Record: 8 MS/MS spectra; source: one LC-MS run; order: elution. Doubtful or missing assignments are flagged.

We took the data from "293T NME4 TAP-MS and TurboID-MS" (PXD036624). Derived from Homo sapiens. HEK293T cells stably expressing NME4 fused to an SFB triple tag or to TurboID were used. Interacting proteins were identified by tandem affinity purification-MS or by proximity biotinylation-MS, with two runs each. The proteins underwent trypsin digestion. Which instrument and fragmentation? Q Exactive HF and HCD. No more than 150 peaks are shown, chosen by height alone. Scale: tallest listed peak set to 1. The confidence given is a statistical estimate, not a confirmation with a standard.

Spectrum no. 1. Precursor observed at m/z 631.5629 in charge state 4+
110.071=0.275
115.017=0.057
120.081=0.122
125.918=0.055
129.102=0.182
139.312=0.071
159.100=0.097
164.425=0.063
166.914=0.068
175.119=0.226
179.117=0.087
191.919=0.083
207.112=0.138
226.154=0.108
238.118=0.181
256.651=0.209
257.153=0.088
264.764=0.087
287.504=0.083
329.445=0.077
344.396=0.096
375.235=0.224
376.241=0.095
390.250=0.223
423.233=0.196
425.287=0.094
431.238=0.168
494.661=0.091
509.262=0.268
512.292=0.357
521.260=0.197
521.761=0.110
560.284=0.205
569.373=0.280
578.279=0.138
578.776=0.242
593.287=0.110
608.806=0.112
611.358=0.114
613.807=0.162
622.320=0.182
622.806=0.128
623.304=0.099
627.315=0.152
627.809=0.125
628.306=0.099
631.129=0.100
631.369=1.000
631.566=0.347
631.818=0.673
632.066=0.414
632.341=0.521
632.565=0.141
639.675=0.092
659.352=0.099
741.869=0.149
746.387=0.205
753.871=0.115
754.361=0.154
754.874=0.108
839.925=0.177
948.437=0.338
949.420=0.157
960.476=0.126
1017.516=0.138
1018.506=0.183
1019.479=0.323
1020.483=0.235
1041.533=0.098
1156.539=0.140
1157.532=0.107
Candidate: [Acetyl]-GDFSVHISRNVIHASDSVEGAQR (very low, 35%); else other (moderate, 65%)
Annotation: 110.071: Imm-H, 120.081: Imm-F, 175.119: y1+, 431.238: y4+, 521.260: b9++, 521.761: b9++ iso1, 560.284: y5+, 578.279: b10++, 578.776: y11++, 593.287: b16+++, 627.315: precursor-NH3++++, 631.566: precursor++++, 631.818: precursor++++ iso1, 632.066: precursor++++ iso2, 659.352: y6+, 741.869: y14++, 746.387: y7+, 948.437: y9+, 1019.479: y10+, 1020.483: y10+ iso1, 1041.533: b9+, 1156.539: y11+, 1157.532: y11+ iso1

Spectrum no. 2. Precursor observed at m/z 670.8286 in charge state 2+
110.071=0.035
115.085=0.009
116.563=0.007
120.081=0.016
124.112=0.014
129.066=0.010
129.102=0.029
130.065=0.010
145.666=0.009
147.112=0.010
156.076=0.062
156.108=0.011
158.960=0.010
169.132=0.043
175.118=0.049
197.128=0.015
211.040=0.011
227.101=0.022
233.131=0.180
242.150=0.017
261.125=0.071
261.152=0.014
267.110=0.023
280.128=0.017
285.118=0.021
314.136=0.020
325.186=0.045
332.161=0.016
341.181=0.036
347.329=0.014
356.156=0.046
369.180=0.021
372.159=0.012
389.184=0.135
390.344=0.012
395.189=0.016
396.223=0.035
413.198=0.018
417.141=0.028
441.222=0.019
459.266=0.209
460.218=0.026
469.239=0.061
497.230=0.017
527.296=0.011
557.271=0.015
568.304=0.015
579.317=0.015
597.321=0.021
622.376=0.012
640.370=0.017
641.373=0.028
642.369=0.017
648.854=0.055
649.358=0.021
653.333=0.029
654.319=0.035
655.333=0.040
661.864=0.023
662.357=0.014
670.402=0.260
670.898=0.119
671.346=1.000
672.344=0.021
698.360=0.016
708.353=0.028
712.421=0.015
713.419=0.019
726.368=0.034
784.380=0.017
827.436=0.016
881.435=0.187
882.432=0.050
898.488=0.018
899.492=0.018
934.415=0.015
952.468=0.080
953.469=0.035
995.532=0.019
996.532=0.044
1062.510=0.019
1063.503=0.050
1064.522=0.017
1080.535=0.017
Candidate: M[Oxidation]LQAPESVLAEH (very high, 99%)
Molecular formula: C57H93N15O20S; Precursor error: -1.2 ppm; Protein's organism: Homo sapiens
Annotation: 110.071: Imm-H, 156.076: y1+, 197.128: b2-CH4SO+, 227.101: int PE, 233.131: a2+, 242.150: int LQ, 261.125: b2+, 267.110: y2-H2O+, 285.118: y2+, 314.136: int PES, 325.186: b3-CH4SO+, 356.156: y3+, 372.159: b3-NH3+, 389.184: b3+, 396.223: b4-CH4SO+, 413.198: int PESV, 441.222: y8++, 460.218: b4+, 469.239: y4+, 557.271: b5+, 568.304: y5+, 597.321: int PESVLA, 655.333: y6+, 784.380: y7+, 881.435: y8+, 882.432: y8+ iso1, 952.468: y9+, 953.469: y9+ iso1, 1062.510: y10-H2O+, 1063.503: y10-NH3+, 1080.535: y10+

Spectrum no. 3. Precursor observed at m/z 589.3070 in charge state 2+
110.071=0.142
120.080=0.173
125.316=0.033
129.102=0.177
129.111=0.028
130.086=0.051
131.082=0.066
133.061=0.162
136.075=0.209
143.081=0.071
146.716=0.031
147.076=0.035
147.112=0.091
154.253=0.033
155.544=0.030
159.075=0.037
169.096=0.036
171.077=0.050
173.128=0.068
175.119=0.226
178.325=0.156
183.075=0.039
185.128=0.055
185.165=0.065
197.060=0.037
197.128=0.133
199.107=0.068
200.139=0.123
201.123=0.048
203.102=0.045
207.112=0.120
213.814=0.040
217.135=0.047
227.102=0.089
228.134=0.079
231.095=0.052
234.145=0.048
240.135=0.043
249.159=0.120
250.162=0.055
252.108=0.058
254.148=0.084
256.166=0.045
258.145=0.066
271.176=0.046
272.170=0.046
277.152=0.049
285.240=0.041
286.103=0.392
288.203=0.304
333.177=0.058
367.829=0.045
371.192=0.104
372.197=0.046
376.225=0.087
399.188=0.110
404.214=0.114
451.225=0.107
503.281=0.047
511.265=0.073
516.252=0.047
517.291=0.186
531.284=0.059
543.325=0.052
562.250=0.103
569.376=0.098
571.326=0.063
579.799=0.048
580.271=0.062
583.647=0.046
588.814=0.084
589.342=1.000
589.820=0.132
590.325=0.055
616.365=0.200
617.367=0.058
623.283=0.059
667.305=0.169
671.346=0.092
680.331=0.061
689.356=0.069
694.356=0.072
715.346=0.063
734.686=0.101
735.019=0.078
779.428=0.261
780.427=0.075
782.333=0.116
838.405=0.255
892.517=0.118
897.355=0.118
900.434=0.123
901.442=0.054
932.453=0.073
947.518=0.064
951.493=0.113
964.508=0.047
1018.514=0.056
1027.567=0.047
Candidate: [Delta:H(2)C(2)]-SGDLYVLAADK (high, 85%); else other (very low, 15%)
Precursor error: -2.7 ppm; Protein's organism: Homo sapiens
Annotation: 129.102: y1-H2O+, 130.086: y1-NH3+, 136.075: Imm-Y, 143.081: a2+, 147.112: y1+, 171.077: b2+, 256.166: int LAA, 286.103: b3+, 333.177: y3+, 371.192: a4+, 372.197: a4+ iso1, 376.225: int LYV, 399.188: b4+, 404.214: y4+, 517.291: y5+, 562.250: b5+, 616.365: y6+, 617.367: y6+ iso1, 779.428: y7+, 780.427: y7+ iso1, 892.517: y8+

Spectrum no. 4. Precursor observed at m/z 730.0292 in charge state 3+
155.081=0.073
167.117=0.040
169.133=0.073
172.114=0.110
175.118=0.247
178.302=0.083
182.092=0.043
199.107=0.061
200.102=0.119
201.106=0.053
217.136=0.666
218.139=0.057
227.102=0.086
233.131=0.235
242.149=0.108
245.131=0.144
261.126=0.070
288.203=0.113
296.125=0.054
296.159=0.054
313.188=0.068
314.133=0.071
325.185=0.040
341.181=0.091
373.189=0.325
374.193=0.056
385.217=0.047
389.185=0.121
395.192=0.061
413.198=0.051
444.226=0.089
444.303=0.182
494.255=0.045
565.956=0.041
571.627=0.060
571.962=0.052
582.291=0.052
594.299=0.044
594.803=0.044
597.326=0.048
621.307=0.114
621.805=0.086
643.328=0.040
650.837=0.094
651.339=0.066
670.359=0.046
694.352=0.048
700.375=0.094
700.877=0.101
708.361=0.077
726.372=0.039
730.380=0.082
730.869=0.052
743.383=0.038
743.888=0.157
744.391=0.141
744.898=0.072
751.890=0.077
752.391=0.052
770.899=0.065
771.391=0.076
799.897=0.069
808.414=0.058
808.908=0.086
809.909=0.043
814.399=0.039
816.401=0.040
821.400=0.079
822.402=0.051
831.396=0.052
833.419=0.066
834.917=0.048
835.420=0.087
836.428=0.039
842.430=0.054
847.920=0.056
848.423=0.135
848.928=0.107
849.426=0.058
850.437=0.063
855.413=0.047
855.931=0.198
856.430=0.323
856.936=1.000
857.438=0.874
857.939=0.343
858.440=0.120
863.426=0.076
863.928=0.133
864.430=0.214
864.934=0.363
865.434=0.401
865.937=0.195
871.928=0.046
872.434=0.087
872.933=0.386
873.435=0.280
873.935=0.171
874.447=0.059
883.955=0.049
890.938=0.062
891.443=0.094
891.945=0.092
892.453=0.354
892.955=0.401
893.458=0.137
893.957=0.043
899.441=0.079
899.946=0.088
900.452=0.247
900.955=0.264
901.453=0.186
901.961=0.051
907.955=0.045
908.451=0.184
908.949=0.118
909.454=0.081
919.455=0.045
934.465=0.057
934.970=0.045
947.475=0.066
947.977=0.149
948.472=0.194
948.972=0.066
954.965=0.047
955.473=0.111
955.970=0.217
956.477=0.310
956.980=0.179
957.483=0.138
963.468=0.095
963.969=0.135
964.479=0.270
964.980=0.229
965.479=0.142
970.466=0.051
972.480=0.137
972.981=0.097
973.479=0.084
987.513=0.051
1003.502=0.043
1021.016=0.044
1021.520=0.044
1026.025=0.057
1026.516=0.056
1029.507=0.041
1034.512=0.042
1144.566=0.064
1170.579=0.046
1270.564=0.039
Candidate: M[Oxidation]LQAP[Oxidation]ESVLAEHYQDLRR (moderate, 70%); else other (very low, 30%)
Annotation: 175.118: y1+, 233.131: a2+, 261.126: b2+, 296.125: int AP[Oxidation]E-H2O, 313.188: int LQA, 314.133: int AP[Oxidation]E, 325.185: b3-CH4SO+, 385.217: int DLR, 389.185: b3+, 444.303: y3+, 494.255: y7++, 594.299: y9++, 594.803: y9++ iso1, 650.837: y10++, 651.339: y10++ iso1, 670.359: y5-NH3+, 700.375: y11++, 700.877: y11++ iso1, 743.888: y12++, 744.391: y12++ iso1, 744.898: y12++ iso2, 799.897: y13-NH3++, 808.414: y13++, 833.419: y6-NH3+, 850.437: y6+, 855.931: y14-H2O++, 856.430: y14-NH3++, 864.934: y14++, 865.434: y14++ iso1, 865.937: y14++ iso2, 891.443: y15-H2O++, 891.945: y15-H2O++ iso1, 900.452: y15++, 900.955: y15++ iso1, 901.453: y15++ iso2, 901.961: y15++ iso3, 955.473: y16-H2O++, 955.970: y16-NH3++, 956.477: y16-NH3++ iso1, 956.980: y16-NH3++ iso2, 957.483: y16-NH3++ iso3, 964.479: y16++, 964.980: y16++ iso1, 965.479: y16++ iso2, 987.513: y7+, 1021.016: y17++, 1021.520: y17++ iso1

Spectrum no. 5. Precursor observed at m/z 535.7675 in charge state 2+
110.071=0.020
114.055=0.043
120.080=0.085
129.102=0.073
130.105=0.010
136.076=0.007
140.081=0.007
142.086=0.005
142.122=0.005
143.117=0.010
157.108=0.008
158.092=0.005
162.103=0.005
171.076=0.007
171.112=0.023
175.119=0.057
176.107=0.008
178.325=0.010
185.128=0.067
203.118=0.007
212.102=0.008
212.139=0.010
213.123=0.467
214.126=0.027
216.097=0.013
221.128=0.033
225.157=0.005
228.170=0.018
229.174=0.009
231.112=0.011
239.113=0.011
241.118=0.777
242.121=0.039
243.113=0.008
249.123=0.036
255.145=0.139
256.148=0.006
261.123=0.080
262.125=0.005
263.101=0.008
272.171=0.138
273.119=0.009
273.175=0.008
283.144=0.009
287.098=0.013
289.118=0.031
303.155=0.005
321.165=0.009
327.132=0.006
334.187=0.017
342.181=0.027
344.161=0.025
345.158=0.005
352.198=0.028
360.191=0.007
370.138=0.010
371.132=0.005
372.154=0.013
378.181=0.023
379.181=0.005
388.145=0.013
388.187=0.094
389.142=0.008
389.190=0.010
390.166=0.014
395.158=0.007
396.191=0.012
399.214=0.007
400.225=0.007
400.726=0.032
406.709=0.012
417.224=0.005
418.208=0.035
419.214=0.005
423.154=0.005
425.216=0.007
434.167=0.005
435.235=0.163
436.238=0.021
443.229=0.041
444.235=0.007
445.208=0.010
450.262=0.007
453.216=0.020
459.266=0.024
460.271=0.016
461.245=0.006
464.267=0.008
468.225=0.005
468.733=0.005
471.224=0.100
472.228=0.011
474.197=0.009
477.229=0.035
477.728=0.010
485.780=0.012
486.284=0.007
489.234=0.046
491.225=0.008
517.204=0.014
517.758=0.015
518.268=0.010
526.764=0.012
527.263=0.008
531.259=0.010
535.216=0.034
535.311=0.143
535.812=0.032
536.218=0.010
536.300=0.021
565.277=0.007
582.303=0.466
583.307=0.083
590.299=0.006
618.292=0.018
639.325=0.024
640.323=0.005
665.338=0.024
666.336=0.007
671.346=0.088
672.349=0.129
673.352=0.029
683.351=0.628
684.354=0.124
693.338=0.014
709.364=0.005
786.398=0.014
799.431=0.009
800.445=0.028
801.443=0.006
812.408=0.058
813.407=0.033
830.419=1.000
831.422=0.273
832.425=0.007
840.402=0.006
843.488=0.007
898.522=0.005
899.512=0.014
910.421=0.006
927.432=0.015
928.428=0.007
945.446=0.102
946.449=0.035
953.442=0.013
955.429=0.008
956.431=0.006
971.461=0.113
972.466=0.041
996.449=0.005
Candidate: [Delta:H(2)C(2)]-VDFTFYPR (high, 85%); else other (very low, 15%)
Precursor error: -2.6 ppm; Protein's organism: Homo sapiens
Annotation: 120.080: Imm-F, 136.076: Imm-Y, 157.108: y1-H2O+, 158.092: y1-NH3+, 175.119: y1+, 213.123: a2+, 214.126: a2+ iso1, 221.128: int FT-CO, 231.112: int FT-H2O, 241.118: b2+, 242.121: b2+ iso1, 249.123: int FT, 255.145: y2-NH3+, 256.148: y2-NH3+ iso1, 261.123: int YP, 262.125: int YP iso1, 263.101: int DF, 272.171: y2+, 273.175: y2+ iso1, 283.144: y4-NH3++, 342.181: y5++, 360.191: a3+, 378.181: int FTF-H2O, 379.181: int FTF-H2O iso1, 388.187: b3+, 389.190: b3+ iso1, 396.191: int FTF, 406.709: y6-H2O++, 417.224: y3-H2O+, 418.208: y3-NH3+, 419.214: y3-NH3+ iso1, 435.235: y3+, 436.238: y3+ iso1, 471.224: b4-H2O+, 472.228: b4-H2O+ iso1, 489.234: b4+, 526.764: precursor-H2O++, 527.263: precursor-H2O++ iso1, 565.277: y4-NH3+, 582.303: y4+, 583.307: y4+ iso1, 618.292: b5-H2O+, 665.338: y5-H2O+, 666.336: y5-H2O+ iso1, 683.351: y5+, 684.354: y5+ iso1, 812.408: y6-H2O+, 813.407: y6-H2O+ iso1, 830.419: y6+, 831.422: y6+ iso1, 832.425: y6+ iso2, 927.432: y7-H2O+, 928.428: y7-H2O+ iso1, 945.446: y7+, 946.449: y7+ iso1

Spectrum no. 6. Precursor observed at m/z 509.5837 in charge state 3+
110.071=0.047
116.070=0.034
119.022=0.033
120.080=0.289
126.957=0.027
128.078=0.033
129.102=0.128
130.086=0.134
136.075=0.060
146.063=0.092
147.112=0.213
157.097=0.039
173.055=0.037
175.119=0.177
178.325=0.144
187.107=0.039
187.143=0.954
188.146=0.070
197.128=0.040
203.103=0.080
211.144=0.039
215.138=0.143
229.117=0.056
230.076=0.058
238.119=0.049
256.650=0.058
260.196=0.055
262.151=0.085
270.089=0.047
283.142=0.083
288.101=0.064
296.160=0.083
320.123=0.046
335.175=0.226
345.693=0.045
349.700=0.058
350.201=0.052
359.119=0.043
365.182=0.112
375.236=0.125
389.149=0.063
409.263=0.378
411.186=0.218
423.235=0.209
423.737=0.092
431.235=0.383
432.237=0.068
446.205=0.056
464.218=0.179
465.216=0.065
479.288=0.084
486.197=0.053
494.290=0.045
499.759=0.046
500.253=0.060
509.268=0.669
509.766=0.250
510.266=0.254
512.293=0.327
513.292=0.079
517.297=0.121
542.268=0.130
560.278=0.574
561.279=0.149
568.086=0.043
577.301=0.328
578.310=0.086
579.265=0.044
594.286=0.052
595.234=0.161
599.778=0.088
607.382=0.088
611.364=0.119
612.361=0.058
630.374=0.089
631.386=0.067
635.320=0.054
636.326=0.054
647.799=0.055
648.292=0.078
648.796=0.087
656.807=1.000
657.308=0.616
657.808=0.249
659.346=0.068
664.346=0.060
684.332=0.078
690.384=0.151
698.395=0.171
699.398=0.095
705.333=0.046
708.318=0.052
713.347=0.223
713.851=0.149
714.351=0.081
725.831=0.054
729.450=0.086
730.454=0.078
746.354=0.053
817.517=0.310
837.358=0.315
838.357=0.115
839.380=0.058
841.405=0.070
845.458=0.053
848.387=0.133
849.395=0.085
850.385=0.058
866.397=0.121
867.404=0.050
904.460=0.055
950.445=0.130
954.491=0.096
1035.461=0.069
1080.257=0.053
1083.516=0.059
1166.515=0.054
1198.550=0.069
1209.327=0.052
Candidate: TLNDELEIIEGMK with a sodium ion in place of a proton (+21.982 Da) (unlocalised) (high, 90%)
Protein's organism: Homo sapiens
Annotation: 129.102: y1-H2O+, 130.086: y1-NH3+, 147.112: y1+, 187.143: a2+, 188.146: a2+ iso1, 197.128: b2-H2O+, 215.138: b2+, 230.076: int ND, 335.175: y3+, 345.693: y6++, 359.119: int NDE, 446.205: y4-H2O+, 464.218: y4+, 542.268: y9++, 560.278: y5-NH3+, 561.279: y5-NH3+ iso1, 577.301: y5+, 599.778: y10++, 647.799: y11-H2O++, 648.292: y11-NH3++, 648.796: y11-NH3++ iso1, 656.807: y11++, 657.308: y11++ iso1, 657.808: y11++ iso2, 690.384: y6+, 713.347: y12++, 713.851: y12++ iso1, 714.351: y12++ iso2, 837.358: b7+, 838.357: b7+ iso1, 841.405: y7+, 950.445: b8+, 954.491: y8+, 1083.516: y9+, 1198.550: y10+

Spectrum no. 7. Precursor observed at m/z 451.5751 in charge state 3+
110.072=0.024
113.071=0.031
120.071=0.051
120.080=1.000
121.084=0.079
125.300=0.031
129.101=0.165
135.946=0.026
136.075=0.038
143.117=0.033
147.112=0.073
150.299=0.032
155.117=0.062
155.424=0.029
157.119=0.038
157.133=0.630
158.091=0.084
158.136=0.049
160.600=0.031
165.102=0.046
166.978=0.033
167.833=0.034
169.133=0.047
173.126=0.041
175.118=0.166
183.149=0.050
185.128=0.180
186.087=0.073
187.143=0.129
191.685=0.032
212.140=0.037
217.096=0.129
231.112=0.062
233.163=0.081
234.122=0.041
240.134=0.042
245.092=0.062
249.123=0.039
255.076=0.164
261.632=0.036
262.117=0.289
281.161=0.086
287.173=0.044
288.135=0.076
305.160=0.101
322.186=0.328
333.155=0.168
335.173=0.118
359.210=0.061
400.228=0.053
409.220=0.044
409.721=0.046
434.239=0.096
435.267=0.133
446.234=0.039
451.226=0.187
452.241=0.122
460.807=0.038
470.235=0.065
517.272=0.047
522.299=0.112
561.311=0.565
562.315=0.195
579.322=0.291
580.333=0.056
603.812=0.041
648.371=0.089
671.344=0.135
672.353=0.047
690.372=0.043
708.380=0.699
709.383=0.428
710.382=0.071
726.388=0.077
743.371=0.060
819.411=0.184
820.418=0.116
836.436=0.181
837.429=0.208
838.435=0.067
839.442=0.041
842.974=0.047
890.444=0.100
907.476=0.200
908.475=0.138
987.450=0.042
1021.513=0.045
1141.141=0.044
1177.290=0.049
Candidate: no confident match

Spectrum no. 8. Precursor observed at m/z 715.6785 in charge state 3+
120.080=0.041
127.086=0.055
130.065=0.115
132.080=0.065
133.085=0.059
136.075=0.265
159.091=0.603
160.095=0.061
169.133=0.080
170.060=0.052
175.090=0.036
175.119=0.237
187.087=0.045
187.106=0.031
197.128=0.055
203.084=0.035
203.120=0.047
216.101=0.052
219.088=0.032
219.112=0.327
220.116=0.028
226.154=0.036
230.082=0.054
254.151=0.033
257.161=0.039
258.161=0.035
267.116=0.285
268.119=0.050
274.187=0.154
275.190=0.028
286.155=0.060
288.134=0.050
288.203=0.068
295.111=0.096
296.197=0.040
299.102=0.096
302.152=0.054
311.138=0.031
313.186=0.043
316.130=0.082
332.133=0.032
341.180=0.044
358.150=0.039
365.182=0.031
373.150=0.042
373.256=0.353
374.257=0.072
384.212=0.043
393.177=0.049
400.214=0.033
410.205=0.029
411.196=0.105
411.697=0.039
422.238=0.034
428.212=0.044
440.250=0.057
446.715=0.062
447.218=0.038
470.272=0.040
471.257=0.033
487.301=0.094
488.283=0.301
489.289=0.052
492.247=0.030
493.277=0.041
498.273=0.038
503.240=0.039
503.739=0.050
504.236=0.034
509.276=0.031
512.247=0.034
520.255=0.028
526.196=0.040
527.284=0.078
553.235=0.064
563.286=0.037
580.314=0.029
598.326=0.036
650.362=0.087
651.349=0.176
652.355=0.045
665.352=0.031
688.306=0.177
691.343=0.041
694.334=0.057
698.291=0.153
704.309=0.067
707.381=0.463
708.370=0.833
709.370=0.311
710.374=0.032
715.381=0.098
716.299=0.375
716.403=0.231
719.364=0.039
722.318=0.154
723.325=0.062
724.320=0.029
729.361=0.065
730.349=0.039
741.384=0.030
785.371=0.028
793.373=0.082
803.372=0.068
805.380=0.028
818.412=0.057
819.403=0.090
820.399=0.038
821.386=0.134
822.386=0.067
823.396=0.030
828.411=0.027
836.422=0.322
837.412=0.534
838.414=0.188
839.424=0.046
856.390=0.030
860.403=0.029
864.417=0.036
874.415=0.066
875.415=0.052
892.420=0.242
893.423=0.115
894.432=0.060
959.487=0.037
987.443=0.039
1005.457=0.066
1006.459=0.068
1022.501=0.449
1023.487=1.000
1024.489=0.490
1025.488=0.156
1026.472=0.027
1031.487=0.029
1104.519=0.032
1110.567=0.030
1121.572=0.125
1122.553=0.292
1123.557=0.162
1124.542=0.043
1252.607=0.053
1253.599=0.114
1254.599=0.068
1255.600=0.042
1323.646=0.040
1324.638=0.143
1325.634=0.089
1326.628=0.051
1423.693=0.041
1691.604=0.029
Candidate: YMSSGPVVAMVWEGYN[Deamidated]VVR (very high, 99%)
Molecular formula: C97H145N23O28S2; Precursor error: +3.1 ppm; Protein's organism: Homo sapiens
Annotation: 136.075: Imm-Y, 159.091: Imm-W, 160.095: Imm-W iso1, 169.133: int PV-CO, 175.090: int AM-CO, 175.119: y1+, 197.128: int PV, 203.084: int AM, 254.151: int GPV, 257.161: y2-NH3+, 258.161: int VW-CO, 267.116: a2+, 268.119: a2+ iso1, 274.187: y2+, 275.190: y2+ iso1, 286.155: int VW, 288.134: int WE-CO, 295.111: b2+, 296.197: int PVV, 302.152: int VAM, 316.130: int WE, 341.180: int SGPV, 373.150: int WEG, 373.256: y3+, 374.257: y3+ iso1, 410.205: y7-H2O++, 470.272: y4-H2O+, 471.257: y4-NH3+, 488.283: y4+, 489.289: y4+ iso1, 498.273: int PVVAM, 503.240: y8-H2O++, 503.739: y8-NH3++, 504.236: y8-NH3++ iso1, 512.247: y8++, 526.196: b5+, 651.349: y5+, 652.355: y5+ iso1, 691.343: y6-NH3+, 704.309: b7-H2O+, 708.370: y6+, 709.370: y6+ iso1, 710.374: y6+ iso2, 722.318: b7+, 723.325: b7+ iso1, 803.372: b8-H2O+, 819.403: y7-H2O+, 820.399: y7-H2O+ iso1, 821.386: b8+, 822.386: b8+ iso1, 823.396: b8+ iso2, 837.412: y7+, 838.414: y7+ iso1, 839.424: y7+ iso2, 874.415: b9-H2O+, 875.415: b9-H2O+ iso1, 892.420: b9+, 893.423: b9+ iso1, 894.432: b9+ iso2, 1005.457: b10-H2O+, 1006.459: y8-NH3+, 1023.487: y8+, 1024.489: y8+ iso1, 1025.488: y8+ iso2, 1104.519: b11-H2O+, 1253.599: y10+, 1254.599: y10+ iso1, 1255.600: y10+ iso2, 1324.638: y11+, 1325.634: y11+ iso1, 1326.628: y11+ iso2, 1423.693: y12+